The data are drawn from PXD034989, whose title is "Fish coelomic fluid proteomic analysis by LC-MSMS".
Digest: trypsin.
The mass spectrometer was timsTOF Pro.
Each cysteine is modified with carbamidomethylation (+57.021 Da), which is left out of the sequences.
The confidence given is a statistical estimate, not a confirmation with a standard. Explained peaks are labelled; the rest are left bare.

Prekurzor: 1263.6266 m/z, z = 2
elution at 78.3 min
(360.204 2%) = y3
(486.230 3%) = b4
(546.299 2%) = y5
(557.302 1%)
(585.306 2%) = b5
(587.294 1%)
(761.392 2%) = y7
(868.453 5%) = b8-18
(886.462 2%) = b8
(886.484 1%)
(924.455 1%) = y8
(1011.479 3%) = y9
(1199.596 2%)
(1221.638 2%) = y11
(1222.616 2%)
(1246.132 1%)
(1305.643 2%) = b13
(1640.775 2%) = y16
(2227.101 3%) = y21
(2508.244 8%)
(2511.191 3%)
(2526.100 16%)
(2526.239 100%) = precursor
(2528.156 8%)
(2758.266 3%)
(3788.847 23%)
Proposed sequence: GLEWVSTIGTSSSPISYSQSVQGR (highly likely)
Modified residues: none; Elemental formula: C109H172N30O39; Precursor mass error: -0.5 ppm; Explained intensity: 65%; Bond coverage: 10 of 23; Observed mass: 2525.239 Da; Order taken from the database: G1-E3, S6-I8, G9-S13, P14-I15, S18-Q19, S20-V21, Q22-R24